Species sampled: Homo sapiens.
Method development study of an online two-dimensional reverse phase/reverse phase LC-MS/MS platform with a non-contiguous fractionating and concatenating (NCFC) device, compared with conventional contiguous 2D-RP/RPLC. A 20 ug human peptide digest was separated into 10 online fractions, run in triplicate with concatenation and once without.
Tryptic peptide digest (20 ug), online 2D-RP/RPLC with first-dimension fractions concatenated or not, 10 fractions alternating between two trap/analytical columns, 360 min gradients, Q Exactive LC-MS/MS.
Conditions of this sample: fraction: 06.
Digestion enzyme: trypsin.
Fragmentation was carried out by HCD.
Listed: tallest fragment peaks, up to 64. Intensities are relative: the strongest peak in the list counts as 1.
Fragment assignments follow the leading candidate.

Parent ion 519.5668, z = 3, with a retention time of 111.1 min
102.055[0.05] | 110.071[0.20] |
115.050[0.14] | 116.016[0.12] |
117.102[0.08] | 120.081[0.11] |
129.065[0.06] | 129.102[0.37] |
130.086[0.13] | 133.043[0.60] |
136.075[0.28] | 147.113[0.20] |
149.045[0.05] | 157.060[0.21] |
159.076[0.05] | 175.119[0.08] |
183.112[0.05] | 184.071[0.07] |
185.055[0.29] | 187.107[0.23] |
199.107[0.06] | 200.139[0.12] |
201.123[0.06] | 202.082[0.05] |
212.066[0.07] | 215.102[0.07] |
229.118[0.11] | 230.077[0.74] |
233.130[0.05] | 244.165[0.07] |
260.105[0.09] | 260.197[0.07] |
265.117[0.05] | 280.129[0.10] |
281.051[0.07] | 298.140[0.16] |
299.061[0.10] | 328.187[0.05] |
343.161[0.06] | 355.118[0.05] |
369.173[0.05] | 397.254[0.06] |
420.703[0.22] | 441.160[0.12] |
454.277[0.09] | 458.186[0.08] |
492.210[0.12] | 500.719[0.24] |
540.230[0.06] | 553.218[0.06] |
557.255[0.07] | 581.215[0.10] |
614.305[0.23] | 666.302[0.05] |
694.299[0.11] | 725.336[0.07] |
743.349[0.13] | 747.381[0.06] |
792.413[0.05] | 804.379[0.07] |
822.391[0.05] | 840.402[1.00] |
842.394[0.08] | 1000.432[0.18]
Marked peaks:
147.113,y1 +K
260.197,y2 +L
397.254,y3 +H
454.277,y4 +G
614.305,y5 +C(cam)
743.349,y6 +E
840.402,y7 +P
420.703,y7^2
1000.432,y8 +C(cam)
500.719,y8^2
230.077,b2 +NN(deam)
343.161,b3 +I
458.186,b4 +D
557.255,b5 +V
129.102,y1-H2O
130.086,y1-NH3
725.336,y6-H2O
822.391,y7-H2O
492.210,y8-NH3^2
212.066,b2-H2O
441.160,b4-NH3
540.230,b5-NH3
202.082,a2
187.107,int. DV-CO
201.123,int. N(deam)I-CO
215.102,int. DV
229.118,int. N(deam)I
260.105,int. VC(cam)
328.187,int. IDV
355.118,int. C(cam)GH
581.215,int. PEC(cam)GH
694.299,int. PEC(cam)GHL
102.055,imm. E
110.071,imm. H
133.043,imm. C(cam)
Peptide call: NN(deam)IDVC(cam)PEC(cam)GHLK (0.85); alternatively N(deam)NIDVC(cam)PEC(cam)GHLK (0.15)
Localization is not certain.
Modifications: deamidation on N2, carbamidomethylation on C6 and carbamidomethylation on C9; Chemical formula: C63H101N19O23S2; Calculated monoisotopic mass: 1555.6759 Da; Backbone bonds with an ion: 11 of 12; Protein: Large ribosomal subunit protein bL32m (MRPL32, Q9BYC8); Protein positions: 105-117; Order taken from the database: N1-N2